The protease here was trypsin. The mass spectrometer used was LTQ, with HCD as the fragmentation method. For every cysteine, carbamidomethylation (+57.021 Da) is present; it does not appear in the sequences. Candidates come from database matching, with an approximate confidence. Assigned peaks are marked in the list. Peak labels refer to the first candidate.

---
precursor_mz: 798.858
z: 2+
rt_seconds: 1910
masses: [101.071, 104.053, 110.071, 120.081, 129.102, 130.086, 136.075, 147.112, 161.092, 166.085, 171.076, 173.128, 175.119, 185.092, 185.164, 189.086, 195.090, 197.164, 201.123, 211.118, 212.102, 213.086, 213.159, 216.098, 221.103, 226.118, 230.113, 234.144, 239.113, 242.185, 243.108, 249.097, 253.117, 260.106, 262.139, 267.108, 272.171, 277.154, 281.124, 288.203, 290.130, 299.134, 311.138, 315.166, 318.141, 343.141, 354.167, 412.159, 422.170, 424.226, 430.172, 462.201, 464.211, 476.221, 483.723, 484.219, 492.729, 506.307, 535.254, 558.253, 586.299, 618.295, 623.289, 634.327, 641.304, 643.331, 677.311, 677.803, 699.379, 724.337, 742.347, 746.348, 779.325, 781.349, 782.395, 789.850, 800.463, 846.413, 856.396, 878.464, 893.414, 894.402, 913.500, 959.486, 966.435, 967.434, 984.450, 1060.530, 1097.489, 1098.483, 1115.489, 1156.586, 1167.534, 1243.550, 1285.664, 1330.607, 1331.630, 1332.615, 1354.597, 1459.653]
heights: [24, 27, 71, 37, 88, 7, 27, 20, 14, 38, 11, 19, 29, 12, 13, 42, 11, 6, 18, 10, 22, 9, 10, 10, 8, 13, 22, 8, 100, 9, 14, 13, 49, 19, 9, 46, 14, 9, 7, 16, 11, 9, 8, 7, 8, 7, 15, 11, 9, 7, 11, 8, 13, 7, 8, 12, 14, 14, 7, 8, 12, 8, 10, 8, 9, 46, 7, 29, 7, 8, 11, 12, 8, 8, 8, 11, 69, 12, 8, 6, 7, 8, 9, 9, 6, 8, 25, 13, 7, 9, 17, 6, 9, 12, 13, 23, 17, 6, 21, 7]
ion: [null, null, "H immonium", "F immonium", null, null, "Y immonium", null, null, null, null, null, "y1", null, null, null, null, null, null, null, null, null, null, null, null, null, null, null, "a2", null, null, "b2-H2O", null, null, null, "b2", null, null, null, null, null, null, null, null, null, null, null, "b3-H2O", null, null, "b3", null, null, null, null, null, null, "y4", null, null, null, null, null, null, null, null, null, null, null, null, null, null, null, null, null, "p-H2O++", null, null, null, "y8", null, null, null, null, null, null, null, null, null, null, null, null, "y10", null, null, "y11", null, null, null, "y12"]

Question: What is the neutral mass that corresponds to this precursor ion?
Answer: Multiplying (m/z − 1.00728) by 2 gives a neutral mass of 1595.701 Da.

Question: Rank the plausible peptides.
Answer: HEYCESAVDFIAR
Conf.: 99%
Apparently also in the isolation window: KLPSNYIEDICDK (2+), giving 147.112: y1, 242.185: b2, 262.139: y2, 422.170: y3, 535.254: y4, 779.325: y6, 1060.530: b9